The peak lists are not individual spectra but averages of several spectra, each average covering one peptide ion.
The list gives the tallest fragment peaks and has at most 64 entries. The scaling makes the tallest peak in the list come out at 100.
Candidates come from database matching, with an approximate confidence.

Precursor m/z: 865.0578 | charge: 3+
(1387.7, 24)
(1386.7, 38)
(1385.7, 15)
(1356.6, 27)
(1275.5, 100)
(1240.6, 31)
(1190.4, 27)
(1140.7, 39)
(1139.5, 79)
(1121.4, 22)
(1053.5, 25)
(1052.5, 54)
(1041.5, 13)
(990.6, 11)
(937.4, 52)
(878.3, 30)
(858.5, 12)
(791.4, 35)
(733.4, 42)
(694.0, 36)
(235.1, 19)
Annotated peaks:
| m/z | ion |
|---|---|
| 733.4 | y6 |
| 937.4 | y8 |
| 1052.5 | y9 |
| 1053.5 | y9 M+1 |
| 1121.4 | y10-18 or b11-18 |
| 1139.5 | y10 |
| 1140.7 | y10 M+1 |
| 1240.6 | y11 |
Leading candidate: ADKEGAASFYVVDTSDFGNSGNWR
Conf.: fairly high, 90%
Alternative assignments: none in contention
Modified residues: none
Formula: C113H161N31O40
Protein match: Protein YdgH (ydgH, P76177)
Position in protein: 60-83
Taxon: Escherichia coli

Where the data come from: Sample from Escherichia coli. Fragmentation was done with HCD. Fragment tolerance: 0.5 m/z.